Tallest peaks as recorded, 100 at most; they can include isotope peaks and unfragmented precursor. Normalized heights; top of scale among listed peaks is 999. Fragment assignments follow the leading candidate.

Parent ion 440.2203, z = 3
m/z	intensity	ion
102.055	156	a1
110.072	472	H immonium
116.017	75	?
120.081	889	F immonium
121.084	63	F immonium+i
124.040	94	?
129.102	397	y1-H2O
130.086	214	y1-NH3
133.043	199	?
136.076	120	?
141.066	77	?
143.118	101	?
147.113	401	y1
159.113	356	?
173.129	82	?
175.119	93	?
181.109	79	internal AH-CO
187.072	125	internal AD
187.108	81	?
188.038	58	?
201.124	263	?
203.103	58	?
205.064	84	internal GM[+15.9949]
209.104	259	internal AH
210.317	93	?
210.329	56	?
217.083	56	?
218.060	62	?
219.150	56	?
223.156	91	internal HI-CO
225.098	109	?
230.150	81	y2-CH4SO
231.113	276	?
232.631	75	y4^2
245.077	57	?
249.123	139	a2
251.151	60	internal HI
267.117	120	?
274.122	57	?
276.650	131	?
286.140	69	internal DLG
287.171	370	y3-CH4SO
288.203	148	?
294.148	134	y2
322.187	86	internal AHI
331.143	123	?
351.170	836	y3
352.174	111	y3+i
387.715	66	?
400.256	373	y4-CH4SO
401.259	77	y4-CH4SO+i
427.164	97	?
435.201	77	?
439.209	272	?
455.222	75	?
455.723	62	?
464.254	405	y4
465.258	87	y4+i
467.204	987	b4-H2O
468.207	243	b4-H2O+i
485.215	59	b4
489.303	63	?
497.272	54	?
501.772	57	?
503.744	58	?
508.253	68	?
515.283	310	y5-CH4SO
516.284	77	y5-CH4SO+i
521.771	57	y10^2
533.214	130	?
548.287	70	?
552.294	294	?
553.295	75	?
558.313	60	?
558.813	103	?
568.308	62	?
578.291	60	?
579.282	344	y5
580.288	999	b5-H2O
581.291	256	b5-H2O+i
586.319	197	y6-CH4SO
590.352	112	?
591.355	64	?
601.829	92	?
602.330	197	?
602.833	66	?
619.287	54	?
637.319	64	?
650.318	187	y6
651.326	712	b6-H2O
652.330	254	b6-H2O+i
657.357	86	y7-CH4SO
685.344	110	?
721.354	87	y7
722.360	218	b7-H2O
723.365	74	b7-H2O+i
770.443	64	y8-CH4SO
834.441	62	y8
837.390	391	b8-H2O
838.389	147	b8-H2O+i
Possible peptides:
* EFAHIAADLGM[+15.9949]K (confidence 50%)
* EFAHLAADLGM[+15.9949]K (confidence 50%)
These differ only by I and L, which have the same mass.
Measured neutral mass: 1317.639 Da
Another precursor seems to contribute: IC[+57.0215]GIC[+57.0215]FVSHHLC[+57.0215]GAK (4+), giving b2 274.122, b3 331.143, y4 435.201, y5 548.287, y6 685.344

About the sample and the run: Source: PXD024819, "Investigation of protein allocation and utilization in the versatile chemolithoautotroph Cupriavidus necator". The sample material stems from Cupriavidus necator H16. Recorded for this sample: strain: H16 (DSM 428); genome: GCA_000009285.2; material: whole cells; setting: chemostat steady state; medium: minimal medium, ammonium limitation (fructose carbon source); dilution rate: 0.25 per hour. Peptides were generated by digestion with trypsin. Peptides were fragmented with HCD and the spectra were recorded on Q Exactive HF.